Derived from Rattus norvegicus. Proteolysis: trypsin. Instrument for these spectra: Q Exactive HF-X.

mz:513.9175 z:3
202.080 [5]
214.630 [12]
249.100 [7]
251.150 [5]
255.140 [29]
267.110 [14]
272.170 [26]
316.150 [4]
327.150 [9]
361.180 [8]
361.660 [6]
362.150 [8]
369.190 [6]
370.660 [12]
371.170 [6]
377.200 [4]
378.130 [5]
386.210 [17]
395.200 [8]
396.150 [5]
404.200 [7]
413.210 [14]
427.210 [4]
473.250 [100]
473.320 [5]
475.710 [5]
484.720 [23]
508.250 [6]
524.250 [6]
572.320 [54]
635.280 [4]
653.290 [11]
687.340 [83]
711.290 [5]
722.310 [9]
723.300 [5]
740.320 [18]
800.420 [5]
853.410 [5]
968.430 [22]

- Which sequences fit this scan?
  KEHEESLDVSNPR
Match probability: 99%

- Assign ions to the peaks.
  272.170 y2 | 386.210 y3 | 473.250 y4 | 572.320 y5 | 687.340 y6 | 800.420 y7 | 395.200 b3 | 524.250 b4 | 653.290 b5 | 327.150 b5^2+ | 740.320 b6 | 370.660 b6^2+ | 853.410 b7 | 427.210 b7^2+ | 968.430 b8 | 484.720 b8^2+ | 369.190 y3-NH3 | 377.200 b3-H2O | 635.280 b5-H2O | 722.310 b6-H2O | 723.300 b6-NH3 | 361.660 b6-H2O^2+ | 362.150 b6-NH3^2+ | 475.710 b8-H2O^2+ | 508.250 precursor-NH3^3+ | 202.080 int. SN | 249.100 int. EH-H2O | 267.110 int. EH | 316.150 int. SLD | 396.150 int. EHE

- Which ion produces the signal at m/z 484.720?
  The identity of the m/z 484.720 peak is b8^2+: the first 8 residues (KEHEESLD), charge 2+.

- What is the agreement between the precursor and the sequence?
  The expected m/z is 513.9181, making the error -1.2 ppm.

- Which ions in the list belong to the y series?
  y2, y3, y4, y5, y6 and y7.

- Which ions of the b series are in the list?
  b3, b4, b5, b6, b7 and b8.